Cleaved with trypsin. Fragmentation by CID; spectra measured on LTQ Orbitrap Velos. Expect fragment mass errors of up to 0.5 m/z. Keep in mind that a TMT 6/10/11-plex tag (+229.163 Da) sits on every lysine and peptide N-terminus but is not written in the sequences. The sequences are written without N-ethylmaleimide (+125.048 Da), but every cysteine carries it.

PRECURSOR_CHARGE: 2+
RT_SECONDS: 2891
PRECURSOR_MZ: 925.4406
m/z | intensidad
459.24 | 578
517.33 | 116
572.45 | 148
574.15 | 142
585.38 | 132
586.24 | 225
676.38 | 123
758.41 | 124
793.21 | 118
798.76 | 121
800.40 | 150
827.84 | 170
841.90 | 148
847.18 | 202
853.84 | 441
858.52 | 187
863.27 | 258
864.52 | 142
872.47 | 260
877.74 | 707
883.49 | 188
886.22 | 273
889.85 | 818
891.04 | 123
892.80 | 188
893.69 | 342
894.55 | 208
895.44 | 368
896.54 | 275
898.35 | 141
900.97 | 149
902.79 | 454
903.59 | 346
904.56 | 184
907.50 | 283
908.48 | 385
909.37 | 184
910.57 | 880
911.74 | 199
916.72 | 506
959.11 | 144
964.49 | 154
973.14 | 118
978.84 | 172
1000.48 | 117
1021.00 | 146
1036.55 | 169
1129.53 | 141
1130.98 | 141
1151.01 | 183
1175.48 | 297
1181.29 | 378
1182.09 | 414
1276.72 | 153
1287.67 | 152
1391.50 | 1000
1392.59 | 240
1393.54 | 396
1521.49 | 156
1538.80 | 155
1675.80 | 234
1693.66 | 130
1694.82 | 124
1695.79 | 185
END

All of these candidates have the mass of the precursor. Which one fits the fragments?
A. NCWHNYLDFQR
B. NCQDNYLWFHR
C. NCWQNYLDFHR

Select C (NCWQNYLDFHR). b and y ions matched: 5 for A, 7 for B and 11 for C.

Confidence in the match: 99%
Peak assignments: y3+ 459.24; b2+ 572.45; y4+ 574.15; b3+ 758.41; b4+ 886.22; prec-H2O++ 916.72; y7+ 964.49; b5+ 1000.48; b7+ 1276.72; b8+ 1391.50; b8+ M+1 1392.59; b9-NH3+ 1521.49; b9+ 1538.80; b10+ 1675.80